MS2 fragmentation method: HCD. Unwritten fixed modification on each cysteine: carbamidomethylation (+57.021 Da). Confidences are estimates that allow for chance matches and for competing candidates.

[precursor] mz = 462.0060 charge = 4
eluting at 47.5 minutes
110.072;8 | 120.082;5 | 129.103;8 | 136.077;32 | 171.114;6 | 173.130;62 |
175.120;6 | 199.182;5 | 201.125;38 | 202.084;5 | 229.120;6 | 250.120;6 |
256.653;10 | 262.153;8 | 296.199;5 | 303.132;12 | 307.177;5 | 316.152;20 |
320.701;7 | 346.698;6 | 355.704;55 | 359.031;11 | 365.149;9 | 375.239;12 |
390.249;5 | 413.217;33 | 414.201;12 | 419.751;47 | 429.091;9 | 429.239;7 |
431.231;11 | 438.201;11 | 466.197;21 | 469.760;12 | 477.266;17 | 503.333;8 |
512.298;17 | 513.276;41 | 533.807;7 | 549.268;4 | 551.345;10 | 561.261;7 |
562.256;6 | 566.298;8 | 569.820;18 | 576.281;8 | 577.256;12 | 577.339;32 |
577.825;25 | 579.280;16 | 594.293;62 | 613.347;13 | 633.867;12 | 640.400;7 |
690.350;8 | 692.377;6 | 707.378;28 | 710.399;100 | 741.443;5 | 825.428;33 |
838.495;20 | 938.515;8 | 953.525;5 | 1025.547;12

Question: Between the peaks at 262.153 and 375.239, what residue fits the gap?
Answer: Observed difference: 113.086. Matching residue: leucine or isoleucine (L/I). Residue mass: 113.084.

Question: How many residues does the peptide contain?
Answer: Number of residues: 16.

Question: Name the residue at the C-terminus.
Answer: That is arginine (R).

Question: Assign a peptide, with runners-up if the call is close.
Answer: KTSNYLISLDPTHLSR [confident]

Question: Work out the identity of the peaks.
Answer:
110.072 immonium H
136.077 immonium Y
173.130 int(IS-CO)
175.120 y1
201.125 int(IS)
202.084 int(SN)
229.120 int(LD)
256.653 y4++
262.153 y2
303.132 int(TSN)
307.177 y5++
316.152 int(SLD)
346.698 y6-H2O++
355.704 y6++
365.149 int(SNY)
375.239 y3
413.217 y7++
414.201 b4-NH3
429.239 int(ISLD)
431.231 b4
466.197 int(TSNY)
469.760 y8++
512.298 y4
513.276 y9++
566.298 a5
569.820 y10++
576.281 b5-H2O
594.293 b5
613.347 y5
690.350 b6-NH3
707.378 b6
710.399 y6
825.428 y7
938.515 y8
1025.547 y9

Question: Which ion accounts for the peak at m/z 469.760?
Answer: What appears at m/z 469.760 is y8++, namely the last 8 residues (LDPTHLSR), charge 2+.